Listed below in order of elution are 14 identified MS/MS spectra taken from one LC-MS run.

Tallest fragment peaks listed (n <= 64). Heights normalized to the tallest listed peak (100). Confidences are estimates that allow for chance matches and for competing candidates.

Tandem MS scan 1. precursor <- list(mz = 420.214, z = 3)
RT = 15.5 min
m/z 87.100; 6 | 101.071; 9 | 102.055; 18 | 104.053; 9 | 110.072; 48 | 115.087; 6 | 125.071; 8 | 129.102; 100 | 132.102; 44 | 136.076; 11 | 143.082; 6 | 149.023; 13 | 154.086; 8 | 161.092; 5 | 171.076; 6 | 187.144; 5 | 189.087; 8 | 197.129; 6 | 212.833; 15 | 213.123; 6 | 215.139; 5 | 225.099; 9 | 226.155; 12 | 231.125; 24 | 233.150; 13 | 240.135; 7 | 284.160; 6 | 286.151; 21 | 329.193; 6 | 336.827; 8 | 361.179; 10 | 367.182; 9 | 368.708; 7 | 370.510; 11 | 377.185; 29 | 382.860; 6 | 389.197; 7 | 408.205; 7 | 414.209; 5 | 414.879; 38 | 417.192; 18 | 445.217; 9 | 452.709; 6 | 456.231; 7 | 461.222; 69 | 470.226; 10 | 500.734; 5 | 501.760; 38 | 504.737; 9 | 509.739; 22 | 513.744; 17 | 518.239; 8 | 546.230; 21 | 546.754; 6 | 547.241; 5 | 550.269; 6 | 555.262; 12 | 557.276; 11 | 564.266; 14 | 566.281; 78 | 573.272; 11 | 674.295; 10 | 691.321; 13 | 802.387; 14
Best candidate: REMEQKHSTI
Confidence: almost certain
Calculated mass: 1257.6136 Da | Bonds covered: 8 of 9 | Order not shown by the fragments: R1-E2
Identified fragments: 132.10 -> y1 | 233.15 -> y2 | 286.15 -> b2 | 417.19 -> b3 | 546.23 -> b4 | 674.30 -> b5 | 802.39 -> b6 | 470.23 -> b7(2+) | 513.74 -> b8(2+) | 564.27 -> b9(2+) | 215.14 -> y2-H2O | 461.22 -> b7-H2O(2+) | 504.74 -> b8-H2O(2+) | 555.26 -> b9-H2O(2+) | 389.20 -> a3 | 518.24 -> a4 | 414.21 -> prec-H2O(3+) | 101.07 -> immonium Q | 102.06 -> immonium E | 104.05 -> immonium M | 110.07 -> immonium H

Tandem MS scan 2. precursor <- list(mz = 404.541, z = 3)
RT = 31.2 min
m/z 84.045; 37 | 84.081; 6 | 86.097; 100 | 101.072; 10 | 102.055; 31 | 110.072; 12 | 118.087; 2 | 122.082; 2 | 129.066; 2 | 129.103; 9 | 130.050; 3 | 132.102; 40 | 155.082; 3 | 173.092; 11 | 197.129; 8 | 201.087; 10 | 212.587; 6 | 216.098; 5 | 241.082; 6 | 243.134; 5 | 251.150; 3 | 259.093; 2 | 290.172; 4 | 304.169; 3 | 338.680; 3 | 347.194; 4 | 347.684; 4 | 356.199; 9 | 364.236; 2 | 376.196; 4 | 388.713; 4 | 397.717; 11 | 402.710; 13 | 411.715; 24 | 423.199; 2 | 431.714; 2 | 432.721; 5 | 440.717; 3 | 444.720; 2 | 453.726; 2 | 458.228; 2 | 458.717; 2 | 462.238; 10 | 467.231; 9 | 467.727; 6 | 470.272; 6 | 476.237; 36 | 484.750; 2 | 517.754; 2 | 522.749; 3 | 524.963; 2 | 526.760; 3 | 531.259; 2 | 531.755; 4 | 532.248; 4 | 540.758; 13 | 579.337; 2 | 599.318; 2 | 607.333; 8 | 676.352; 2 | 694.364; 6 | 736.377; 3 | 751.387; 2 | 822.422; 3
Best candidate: AELRHSQEEL
Confidence: almost certain
Calculated mass: 1210.5942 Da | Bonds covered: 7 of 9 | Order not shown by the fragments: A1-E2, L3-R4
Identified fragments: 132.10 -> y1 | 201.09 -> b2 | 470.27 -> b4 | 607.33 -> b5 | 304.17 -> b5(2+) | 694.36 -> b6 | 347.68 -> b6(2+) | 822.42 -> b7 | 411.72 -> b7(2+) | 476.24 -> b8(2+) | 540.76 -> b9(2+) | 243.13 -> y2-H2O | 440.72 -> y7-H2O(2+) | 676.35 -> b6-H2O | 338.68 -> b6-H2O(2+) | 402.71 -> b7-H2O(2+) | 467.23 -> b8-H2O(2+) | 467.73 -> b8-NH3(2+) | 531.76 -> b9-H2O(2+) | 532.25 -> b9-NH3(2+) | 173.09 -> a2 | 579.34 -> a5 | 216.10 -> internal SQ | 241.08 -> internal EE-H2O | 259.09 -> internal EE | 84.05 -> immonium E-H2O | 86.10 -> immonium L/I | 101.07 -> immonium Q | 102.06 -> immonium E | 110.07 -> immonium H

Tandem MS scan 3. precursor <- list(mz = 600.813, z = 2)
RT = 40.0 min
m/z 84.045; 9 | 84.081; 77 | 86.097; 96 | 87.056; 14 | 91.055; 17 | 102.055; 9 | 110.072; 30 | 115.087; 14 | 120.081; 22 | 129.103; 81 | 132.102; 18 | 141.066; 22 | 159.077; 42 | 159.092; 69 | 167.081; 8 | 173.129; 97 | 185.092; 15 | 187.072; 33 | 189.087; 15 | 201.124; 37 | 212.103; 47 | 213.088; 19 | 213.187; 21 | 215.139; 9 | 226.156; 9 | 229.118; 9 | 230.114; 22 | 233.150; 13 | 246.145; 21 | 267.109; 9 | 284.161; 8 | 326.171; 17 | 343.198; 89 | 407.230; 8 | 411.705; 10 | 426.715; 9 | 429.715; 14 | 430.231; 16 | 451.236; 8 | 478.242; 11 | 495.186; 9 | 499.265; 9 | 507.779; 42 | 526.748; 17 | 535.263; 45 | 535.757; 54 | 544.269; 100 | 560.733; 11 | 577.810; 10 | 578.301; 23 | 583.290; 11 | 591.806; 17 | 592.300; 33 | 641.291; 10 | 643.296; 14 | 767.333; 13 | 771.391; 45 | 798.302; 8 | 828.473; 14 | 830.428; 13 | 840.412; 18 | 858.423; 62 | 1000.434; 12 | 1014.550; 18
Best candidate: GEWNRKSPNL
Confidence: almost certain
Calculated mass: 1199.6047 Da | Bonds covered: 7 of 9 | Order not shown by the fragments: G1-E2, N4-R5
Identified fragments: 132.10 -> y1 | 246.15 -> y2 | 343.20 -> y3 | 430.23 -> y4 | 828.47 -> y7 | 1014.55 -> y8 | 507.78 -> y8(2+) | 187.07 -> b2 | 643.30 -> b5 | 771.39 -> b6 | 858.42 -> b7 | 429.72 -> b7(2+) | 478.24 -> b8(2+) | 535.26 -> b9(2+) | 229.12 -> y2-NH3 | 326.17 -> y3-NH3 | 499.27 -> y8-NH3(2+) | 840.41 -> b7-H2O | 526.75 -> b9-NH3(2+) | 159.08 -> a2 | 830.43 -> a7 | 591.81 -> prec-H2O(2+) | 592.30 -> prec-NH3(2+) | 167.08 -> internal SP-H2O | 185.09 -> internal SP | 212.10 -> internal PN | 84.05 -> immonium E-H2O | 84.08 -> immonium K-NH3 | 86.10 -> immonium L/I | 87.06 -> immonium N | 102.06 -> immonium E | 159.09 -> immonium W

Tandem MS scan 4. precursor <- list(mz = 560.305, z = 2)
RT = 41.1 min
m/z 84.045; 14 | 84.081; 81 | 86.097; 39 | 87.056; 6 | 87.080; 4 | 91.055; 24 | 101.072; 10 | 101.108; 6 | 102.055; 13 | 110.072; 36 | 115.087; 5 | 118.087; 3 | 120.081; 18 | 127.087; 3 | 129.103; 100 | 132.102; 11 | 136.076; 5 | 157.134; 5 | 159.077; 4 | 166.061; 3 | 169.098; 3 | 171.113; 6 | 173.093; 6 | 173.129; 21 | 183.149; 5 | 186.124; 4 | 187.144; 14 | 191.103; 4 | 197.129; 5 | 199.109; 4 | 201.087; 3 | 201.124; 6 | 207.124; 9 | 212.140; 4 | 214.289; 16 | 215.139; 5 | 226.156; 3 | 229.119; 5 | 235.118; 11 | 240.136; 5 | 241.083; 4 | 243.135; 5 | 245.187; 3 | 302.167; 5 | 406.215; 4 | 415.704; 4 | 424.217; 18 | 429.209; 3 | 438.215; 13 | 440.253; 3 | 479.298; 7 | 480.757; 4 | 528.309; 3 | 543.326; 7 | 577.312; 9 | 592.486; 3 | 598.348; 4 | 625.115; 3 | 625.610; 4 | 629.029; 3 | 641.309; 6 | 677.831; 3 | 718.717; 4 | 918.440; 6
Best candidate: KM(ox)LDHPHII
Confidence: highly likely
Calculated mass: 1118.5907 Da | Bonds covered: 3 of 8 | Order not shown by the fragments: K1-H5, P6-H7
Identified fragments: 132.10 -> y1 | 245.19 -> y2 | 479.30 -> y4 | 641.31 -> b5 | 438.22 -> b7(2+) | 212.14 -> b2-CH4SO | 440.25 -> b4-CH4SO | 577.31 -> b5-CH4SO | 429.21 -> b7-H2O(2+) | 101.11 -> a1 | 84.08 -> immonium K-NH3 | 86.10 -> immonium L/I | 110.07 -> immonium H

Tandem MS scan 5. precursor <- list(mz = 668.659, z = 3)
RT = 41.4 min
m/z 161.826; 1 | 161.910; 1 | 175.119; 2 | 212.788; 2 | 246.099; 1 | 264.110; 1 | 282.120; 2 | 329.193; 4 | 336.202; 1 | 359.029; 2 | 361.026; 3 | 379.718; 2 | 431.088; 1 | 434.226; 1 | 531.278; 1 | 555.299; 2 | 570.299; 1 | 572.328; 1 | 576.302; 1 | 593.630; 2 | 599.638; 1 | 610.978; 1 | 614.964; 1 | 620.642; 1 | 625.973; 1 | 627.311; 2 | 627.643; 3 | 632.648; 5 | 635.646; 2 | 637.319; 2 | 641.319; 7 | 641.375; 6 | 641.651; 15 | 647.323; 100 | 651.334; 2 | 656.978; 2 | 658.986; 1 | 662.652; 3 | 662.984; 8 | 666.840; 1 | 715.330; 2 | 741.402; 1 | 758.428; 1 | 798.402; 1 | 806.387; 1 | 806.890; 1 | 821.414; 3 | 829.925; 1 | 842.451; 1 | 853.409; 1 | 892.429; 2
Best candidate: GSHSM(ox)RYFYTSVSRPGR
Confidence: highly likely
Calculated mass: 2002.9432 Da | Bonds covered: 8 of 16 | Order not shown by the fragments: G1-S2, S4-R6, Y7-T10, S13-R14, P15-G16
Identified fragments: 175.12 -> y1 | 329.19 -> y3 | 572.33 -> y5 | 336.20 -> y6(2+) | 758.43 -> y7 | 379.72 -> y7(2+) | 666.84 -> y11(2+) | 620.64 -> y15(3+) | 282.12 -> b3 | 555.30 -> y5-NH3 | 741.40 -> y7-NH3 | 842.45 -> y8-NH3 | 576.30 -> y10-H2O(2+) | 853.41 -> y14-NH3(2+) | 264.11 -> b3-H2O | 647.32 -> prec-CH4SO(3+) | 662.65 -> prec-H2O(3+) | 662.98 -> prec-NH3(3+)

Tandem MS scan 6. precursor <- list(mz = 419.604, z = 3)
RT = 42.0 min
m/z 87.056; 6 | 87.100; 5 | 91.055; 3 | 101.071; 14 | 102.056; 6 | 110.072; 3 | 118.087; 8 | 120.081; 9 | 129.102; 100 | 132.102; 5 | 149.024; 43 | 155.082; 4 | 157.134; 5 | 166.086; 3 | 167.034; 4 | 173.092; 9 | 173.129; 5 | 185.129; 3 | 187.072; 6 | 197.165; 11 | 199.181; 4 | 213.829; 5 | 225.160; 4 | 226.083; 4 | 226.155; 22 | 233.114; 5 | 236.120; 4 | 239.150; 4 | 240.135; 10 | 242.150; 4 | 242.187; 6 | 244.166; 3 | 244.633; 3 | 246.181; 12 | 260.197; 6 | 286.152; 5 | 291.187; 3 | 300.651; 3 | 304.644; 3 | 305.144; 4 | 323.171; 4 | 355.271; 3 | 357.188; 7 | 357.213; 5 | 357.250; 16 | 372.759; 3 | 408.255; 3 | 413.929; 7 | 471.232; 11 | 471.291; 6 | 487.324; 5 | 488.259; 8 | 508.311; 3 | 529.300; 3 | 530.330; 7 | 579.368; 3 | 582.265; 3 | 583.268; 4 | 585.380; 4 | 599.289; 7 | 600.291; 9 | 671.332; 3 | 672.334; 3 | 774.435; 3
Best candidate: KILKDTALQKV
Confidence: highly likely
Calculated mass: 1255.7864 Da | Bonds covered: 6 of 10 | Order not shown by the fragments: K1-I2, D5-A7, L8-Q9
Identified fragments: 118.09 -> y1 | 246.18 -> y2 | 487.32 -> y4 | 244.17 -> y4(2+) | 774.44 -> y7 | 508.31 -> y9(2+) | 242.19 -> b2 | 355.27 -> b3 | 357.21 -> y3-NH3 | 225.16 -> b2-NH3 | 291.19 -> b5-NH3(2+) | 413.93 -> prec-NH3(3+) | 101.07 -> immonium Q
Likely also present: REANQAINPKL (3+), giving 132.10 -> y1 | 260.20 -> y2 | 286.15 -> b2 | 357.19 -> b3 | 357.25 -> y3 | 471.23 -> b4 | 471.29 -> y4 | 599.29 -> b5

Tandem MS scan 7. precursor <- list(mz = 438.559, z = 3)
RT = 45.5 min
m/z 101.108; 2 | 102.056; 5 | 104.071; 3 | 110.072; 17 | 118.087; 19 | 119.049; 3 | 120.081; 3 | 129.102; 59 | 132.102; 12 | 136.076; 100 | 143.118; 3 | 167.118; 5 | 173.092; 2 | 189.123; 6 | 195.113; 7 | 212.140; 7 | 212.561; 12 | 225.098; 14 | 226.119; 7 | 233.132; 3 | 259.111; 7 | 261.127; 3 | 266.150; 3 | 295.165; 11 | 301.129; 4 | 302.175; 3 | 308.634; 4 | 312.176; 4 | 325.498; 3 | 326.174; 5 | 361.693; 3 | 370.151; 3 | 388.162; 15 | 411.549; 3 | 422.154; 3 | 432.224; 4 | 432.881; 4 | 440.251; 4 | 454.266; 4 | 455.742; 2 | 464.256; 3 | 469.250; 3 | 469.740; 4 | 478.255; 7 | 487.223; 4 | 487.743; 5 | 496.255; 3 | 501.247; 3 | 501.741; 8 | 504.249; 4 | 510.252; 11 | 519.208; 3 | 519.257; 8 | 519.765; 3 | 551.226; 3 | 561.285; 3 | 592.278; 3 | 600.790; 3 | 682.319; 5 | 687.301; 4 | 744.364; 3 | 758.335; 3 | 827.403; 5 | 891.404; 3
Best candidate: KM(ox)LDKYSHYL
Confidence: almost certain
Calculated mass: 1312.6486 Da | Bonds covered: 8 of 9 | Order not shown by the fragments: K1-M2
Identified fragments: 132.10 -> y1 | 295.17 -> y2 | 432.22 -> y3 | 519.26 -> y4 | 682.32 -> y5 | 519.77 -> y8(2+) | 195.11 -> b3(2+) | 504.25 -> b4 | 510.25 -> b8(2+) | 501.25 -> y4-H2O | 212.14 -> b2-CH4SO | 259.11 -> b2-NH3 | 440.25 -> b4-CH4SO | 487.22 -> b4-NH3 | 501.74 -> b8-NH3(2+) | 101.11 -> a1 | 432.88 -> prec-NH3(3+) | 225.10 -> internal SH | 233.13 -> internal M(ox)L-CO | 261.13 -> internal M(ox)L | 301.13 -> internal HY | 370.15 -> internal YSH-H2O | 388.16 -> internal YSH | 551.23 -> internal YSHY | 110.07 -> immonium H | 136.08 -> immonium Y

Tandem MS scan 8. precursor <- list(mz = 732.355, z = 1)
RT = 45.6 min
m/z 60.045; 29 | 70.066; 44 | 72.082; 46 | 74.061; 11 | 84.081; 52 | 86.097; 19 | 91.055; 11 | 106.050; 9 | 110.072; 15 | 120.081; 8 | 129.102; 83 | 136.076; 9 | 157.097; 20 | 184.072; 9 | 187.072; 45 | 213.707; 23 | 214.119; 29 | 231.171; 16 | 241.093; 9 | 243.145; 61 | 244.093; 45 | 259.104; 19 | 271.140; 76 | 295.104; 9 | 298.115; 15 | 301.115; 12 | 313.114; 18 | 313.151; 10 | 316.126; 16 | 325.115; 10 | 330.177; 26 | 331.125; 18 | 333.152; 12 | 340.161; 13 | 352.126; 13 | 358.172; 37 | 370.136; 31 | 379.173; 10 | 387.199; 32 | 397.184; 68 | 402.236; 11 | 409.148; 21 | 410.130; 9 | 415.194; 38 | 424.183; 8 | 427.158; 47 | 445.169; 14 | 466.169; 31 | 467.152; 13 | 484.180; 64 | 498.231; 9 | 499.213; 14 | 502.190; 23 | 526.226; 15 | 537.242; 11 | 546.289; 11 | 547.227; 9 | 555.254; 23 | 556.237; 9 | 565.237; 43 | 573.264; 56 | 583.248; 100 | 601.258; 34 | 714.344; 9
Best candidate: GEGSGGGVL
Confidence: almost certain
Calculated mass: 731.3450 Da | Bonds covered: 6 of 8 | Order not shown by the fragments: G1-E2
Identified fragments: 231.17 -> y2 | 402.24 -> y5 | 546.29 -> y7 | 187.07 -> b2 | 244.09 -> b3 | 331.13 -> b4 | 445.17 -> b6 | 502.19 -> b7 | 601.26 -> b8 | 313.11 -> b4-H2O | 370.14 -> b5-H2O | 427.16 -> b6-H2O | 484.18 -> b7-H2O | 583.25 -> b8-H2O | 573.26 -> a8 | 714.34 -> prec-H2O | 214.12 -> internal GGV | 259.10 -> internal GSGG | 271.14 -> internal GGGV | 60.05 -> immonium S | 72.08 -> immonium V | 86.10 -> immonium L/I

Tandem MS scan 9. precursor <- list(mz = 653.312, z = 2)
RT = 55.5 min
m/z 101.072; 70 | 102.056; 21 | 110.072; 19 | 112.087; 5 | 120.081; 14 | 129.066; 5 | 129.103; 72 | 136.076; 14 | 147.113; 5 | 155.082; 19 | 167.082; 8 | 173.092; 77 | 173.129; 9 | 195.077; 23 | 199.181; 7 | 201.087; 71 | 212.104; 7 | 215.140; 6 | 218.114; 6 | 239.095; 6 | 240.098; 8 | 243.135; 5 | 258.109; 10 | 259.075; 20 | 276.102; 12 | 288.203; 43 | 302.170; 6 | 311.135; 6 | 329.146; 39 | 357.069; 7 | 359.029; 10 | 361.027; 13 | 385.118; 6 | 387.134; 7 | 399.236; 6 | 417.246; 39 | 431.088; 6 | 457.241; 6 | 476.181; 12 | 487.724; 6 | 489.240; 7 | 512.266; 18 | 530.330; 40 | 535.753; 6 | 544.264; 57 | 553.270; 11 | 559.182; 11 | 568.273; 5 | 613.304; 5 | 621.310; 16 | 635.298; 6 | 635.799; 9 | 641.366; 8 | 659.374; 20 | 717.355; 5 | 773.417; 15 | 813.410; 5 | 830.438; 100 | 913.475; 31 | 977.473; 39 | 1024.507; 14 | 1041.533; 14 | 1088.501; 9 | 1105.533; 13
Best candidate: AEQM(ox)GNELERL
Confidence: almost certain
Calculated mass: 1304.6031 Da | Bonds covered: 8 of 10 | Order not shown by the fragments: A1-E2, R10-L11
Identified fragments: 288.20 -> y2 | 417.25 -> y3 | 530.33 -> y4 | 659.37 -> y5 | 773.42 -> y6 | 830.44 -> y7 | 977.47 -> y8 | 489.24 -> y8(2+) | 1105.53 -> y9 | 553.27 -> y9(2+) | 201.09 -> b2 | 329.15 -> b3 | 476.18 -> b4 | 399.24 -> y3-H2O | 641.37 -> y5-H2O | 813.41 -> y7-NH3 | 913.48 -> y8-CH4SO | 457.24 -> y8-CH4SO(2+) | 1041.53 -> y9-CH4SO | 1088.50 -> y9-NH3 | 544.26 -> y9-H2O(2+) | 311.14 -> b3-H2O | 173.09 -> a2 | 621.31 -> prec-CH4SO(2+) | 215.14 -> internal EL-CO | 240.10 -> internal EQ-H2O | 243.14 -> internal EL | 258.11 -> internal EQ | 276.10 -> internal QM(ox) | 101.07 -> immonium Q | 102.06 -> immonium E | 112.09 -> immonium R-NH3

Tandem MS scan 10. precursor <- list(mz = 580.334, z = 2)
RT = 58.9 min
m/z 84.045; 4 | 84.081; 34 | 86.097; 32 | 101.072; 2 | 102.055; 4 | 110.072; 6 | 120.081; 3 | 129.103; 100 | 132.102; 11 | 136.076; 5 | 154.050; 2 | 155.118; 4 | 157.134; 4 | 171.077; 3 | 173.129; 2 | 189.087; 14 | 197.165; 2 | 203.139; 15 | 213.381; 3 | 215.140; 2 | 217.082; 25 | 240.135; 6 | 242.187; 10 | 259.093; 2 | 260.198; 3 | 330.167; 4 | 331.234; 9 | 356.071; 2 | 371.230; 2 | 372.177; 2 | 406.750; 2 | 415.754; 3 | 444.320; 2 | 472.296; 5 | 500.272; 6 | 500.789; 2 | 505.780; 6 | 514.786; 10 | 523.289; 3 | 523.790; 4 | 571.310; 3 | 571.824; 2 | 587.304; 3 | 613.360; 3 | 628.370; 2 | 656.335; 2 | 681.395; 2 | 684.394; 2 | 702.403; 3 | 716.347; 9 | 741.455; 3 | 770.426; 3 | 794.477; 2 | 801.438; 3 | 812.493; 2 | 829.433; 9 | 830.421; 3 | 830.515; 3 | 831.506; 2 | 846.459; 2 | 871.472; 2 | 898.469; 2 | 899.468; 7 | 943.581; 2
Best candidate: SELKEEIKAL
Confidence: almost certain
Calculated mass: 1158.6496 Da | Bonds covered: 8 of 9 | Order not shown by the fragments: S1-E2
Identified fragments: 132.10 -> y1 | 203.14 -> y2 | 331.23 -> y3 | 444.32 -> y4 | 702.40 -> y6 | 415.75 -> y7(2+) | 943.58 -> y8 | 472.30 -> y8(2+) | 217.08 -> b2 | 330.17 -> b3 | 587.30 -> b5 | 716.35 -> b6 | 829.43 -> b7 | 514.79 -> b9(2+) | 684.39 -> y6-H2O | 812.49 -> y7-H2O | 406.75 -> y7-H2O(2+) | 505.78 -> b9-H2O(2+) | 189.09 -> a2 | 801.44 -> a7 | 571.82 -> prec-NH3(2+) | 371.23 -> internal ELK | 372.18 -> internal EEI | 500.27 -> internal ELKE | 84.05 -> immonium E-H2O | 84.08 -> immonium K-NH3 | 86.10 -> immonium L/I | 102.06 -> immonium E

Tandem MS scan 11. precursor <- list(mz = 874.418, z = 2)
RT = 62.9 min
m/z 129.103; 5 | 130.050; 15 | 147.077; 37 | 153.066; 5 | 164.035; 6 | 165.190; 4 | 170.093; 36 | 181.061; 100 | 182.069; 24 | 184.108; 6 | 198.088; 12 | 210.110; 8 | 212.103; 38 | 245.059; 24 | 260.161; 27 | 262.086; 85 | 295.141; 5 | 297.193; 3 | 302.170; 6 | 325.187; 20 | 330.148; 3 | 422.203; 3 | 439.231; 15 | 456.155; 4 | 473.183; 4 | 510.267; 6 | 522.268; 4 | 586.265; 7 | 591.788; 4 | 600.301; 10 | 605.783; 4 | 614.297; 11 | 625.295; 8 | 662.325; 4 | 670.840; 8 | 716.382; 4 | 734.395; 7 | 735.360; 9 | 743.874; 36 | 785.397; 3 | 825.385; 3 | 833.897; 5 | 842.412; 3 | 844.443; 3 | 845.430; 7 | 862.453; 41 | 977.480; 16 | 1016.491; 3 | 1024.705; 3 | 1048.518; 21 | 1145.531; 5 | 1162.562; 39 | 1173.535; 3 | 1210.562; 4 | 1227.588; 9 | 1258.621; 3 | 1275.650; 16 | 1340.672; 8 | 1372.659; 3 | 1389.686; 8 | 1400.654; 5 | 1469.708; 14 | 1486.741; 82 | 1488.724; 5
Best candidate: NM(ox)PNLNADQRNGFIQ
Confidence: almost certain
Calculated mass: 1746.8108 Da | Bonds covered: 10 of 14 | Order not shown by the fragments: N1-M2, R10-F13
Identified fragments: 147.08 -> y1 | 260.16 -> y2 | 734.40 -> y6 | 862.45 -> y7 | 977.48 -> y8 | 1048.52 -> y9 | 1162.56 -> y10 | 1275.65 -> y11 | 1389.69 -> y12 | 1486.74 -> y13 | 743.87 -> y13(2+) | 262.09 -> b2 | 473.18 -> b4 | 586.27 -> b5 | 130.05 -> y1-NH3 | 845.43 -> y7-NH3 | 1145.53 -> y10-NH3 | 1258.62 -> y11-NH3 | 1372.66 -> y12-NH3 | 1469.71 -> y13-NH3 | 735.36 -> y13-NH3(2+) | 198.09 -> b2-CH4SO | 245.06 -> b2-NH3 | 295.14 -> b3-CH4SO | 456.16 -> b4-NH3 | 522.27 -> b5-CH4SO | 842.41 -> prec-CH4SO(2+) | 184.11 -> internal PN-CO | 212.10 -> internal PN | 325.19 -> internal PNL | 439.23 -> internal PNLN | 510.27 -> internal PNLNA | 625.30 -> internal PNLNAD

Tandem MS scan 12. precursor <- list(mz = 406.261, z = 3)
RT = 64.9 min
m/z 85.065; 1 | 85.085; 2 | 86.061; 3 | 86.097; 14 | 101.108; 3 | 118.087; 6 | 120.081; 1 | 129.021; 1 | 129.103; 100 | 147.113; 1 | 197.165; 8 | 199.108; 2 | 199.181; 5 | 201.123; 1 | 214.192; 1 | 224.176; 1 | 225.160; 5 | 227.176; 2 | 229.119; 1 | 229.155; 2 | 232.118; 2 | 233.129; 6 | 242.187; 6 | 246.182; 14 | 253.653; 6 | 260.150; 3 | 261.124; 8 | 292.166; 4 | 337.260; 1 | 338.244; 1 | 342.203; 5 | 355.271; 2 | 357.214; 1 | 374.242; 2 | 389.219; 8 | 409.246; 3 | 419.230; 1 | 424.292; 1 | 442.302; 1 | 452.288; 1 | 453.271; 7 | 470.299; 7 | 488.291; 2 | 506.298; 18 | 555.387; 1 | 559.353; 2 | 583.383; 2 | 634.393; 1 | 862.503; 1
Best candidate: KLLDLKPYKV
Confidence: almost certain
Calculated mass: 1215.7591 Da | Bonds covered: 8 of 9 | Order not shown by the fragments: K1-L2
Identified fragments: 118.09 -> y1 | 246.18 -> y2 | 409.25 -> y3 | 506.30 -> y4 | 253.65 -> y4(2+) | 634.39 -> y5 | 374.24 -> y6(2+) | 862.50 -> y7 | 242.19 -> b2 | 355.27 -> b3 | 470.30 -> b4 | 583.38 -> b5 | 229.16 -> y2-NH3 | 488.29 -> y4-H2O | 224.18 -> b2-H2O | 225.16 -> b2-NH3 | 337.26 -> b3-H2O | 338.24 -> b3-NH3 | 452.29 -> b4-H2O | 453.27 -> b4-NH3 | 101.11 -> a1 | 214.19 -> a2 | 442.30 -> a4 | 555.39 -> a5 | 342.20 -> internal LLD | 357.21 -> internal DLK | 389.22 -> internal KPY | 86.10 -> immonium L/I

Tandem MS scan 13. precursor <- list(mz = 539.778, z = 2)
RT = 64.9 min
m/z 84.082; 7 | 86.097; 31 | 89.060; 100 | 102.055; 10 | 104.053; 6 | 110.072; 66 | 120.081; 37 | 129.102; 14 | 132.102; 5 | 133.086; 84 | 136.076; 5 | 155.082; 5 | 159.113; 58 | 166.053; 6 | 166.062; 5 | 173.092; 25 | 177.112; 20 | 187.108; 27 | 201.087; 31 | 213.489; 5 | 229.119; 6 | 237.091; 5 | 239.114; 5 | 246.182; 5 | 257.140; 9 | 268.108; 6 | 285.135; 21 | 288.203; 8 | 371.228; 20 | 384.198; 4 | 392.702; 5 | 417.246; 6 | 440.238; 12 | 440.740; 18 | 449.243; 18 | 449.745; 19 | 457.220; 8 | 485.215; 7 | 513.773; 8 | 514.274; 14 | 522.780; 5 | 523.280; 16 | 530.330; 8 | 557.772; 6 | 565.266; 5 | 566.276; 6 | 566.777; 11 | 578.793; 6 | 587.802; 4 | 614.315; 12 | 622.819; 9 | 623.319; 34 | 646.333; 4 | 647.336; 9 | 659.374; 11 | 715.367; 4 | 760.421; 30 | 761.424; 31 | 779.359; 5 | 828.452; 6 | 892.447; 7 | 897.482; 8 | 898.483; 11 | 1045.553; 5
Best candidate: SVLDVDGM(ox)KV
Confidence: highly likely
Calculated mass: 1077.5376 Da | Bonds covered: 4 of 9 | Order not shown by the fragments: S1-V2, D4-V5, D6-M8, K9-V10
Identified fragments: 246.18 -> y2 | 565.27 -> y5 | 779.36 -> y7 | 892.45 -> y8 | 187.11 -> b2 | 715.37 -> y7-CH4SO | 828.45 -> y8-CH4SO | 159.11 -> a2 | 84.08 -> immonium K-NH3 | 86.10 -> immonium L/I | 104.05 -> immonium M

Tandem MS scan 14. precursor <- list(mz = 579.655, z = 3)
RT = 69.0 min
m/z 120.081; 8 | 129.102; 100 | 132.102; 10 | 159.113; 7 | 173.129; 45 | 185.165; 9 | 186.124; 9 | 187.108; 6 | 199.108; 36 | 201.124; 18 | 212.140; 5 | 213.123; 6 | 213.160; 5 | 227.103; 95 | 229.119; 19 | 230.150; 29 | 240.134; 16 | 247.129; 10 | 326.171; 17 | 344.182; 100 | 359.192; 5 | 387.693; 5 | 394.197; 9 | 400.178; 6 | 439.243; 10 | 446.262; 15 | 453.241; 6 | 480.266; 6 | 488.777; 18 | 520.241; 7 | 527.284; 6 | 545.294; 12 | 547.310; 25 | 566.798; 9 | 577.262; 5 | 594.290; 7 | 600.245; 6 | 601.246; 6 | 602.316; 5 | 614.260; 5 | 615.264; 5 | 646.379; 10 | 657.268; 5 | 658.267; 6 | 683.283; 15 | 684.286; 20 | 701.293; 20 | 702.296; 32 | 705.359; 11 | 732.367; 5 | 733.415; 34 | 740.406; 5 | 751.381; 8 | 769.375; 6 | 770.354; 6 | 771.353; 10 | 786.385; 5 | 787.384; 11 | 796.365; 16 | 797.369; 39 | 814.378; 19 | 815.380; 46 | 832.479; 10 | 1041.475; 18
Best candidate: KEFDGKSLVSVTKEGL
Confidence: almost certain
Calculated mass: 1735.9356 Da | Bonds covered: 10 of 15 | Order not shown by the fragments: K1-E2, F3-D4, S7-L8, K13-G15
Identified fragments: 132.10 -> y1 | 446.26 -> y4 | 547.31 -> y5 | 646.38 -> y6 | 733.42 -> y7 | 832.48 -> y8 | 740.41 -> y14(2+) | 520.24 -> b4 | 577.26 -> b5 | 705.36 -> b6 | 453.24 -> b8(2+) | 240.13 -> b2-H2O | 387.69 -> b7-H2O(2+) | 230.15 -> a2 | 359.19 -> internal TKE | 120.08 -> immonium F

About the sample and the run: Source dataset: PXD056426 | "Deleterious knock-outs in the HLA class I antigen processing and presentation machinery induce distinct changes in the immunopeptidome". The sample analysed here came from Homo sapiens. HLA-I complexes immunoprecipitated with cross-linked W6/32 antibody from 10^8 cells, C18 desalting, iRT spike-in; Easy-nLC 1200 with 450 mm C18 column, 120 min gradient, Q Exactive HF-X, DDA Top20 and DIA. Conditions of this sample: strain: HAP1; material: cultured cells; extract: HLA class I immunopeptides (W6/32 immunoprecipitation). The peptides under study were measured in the absence of a protease digestion step. Peptide fragmentation: HCD.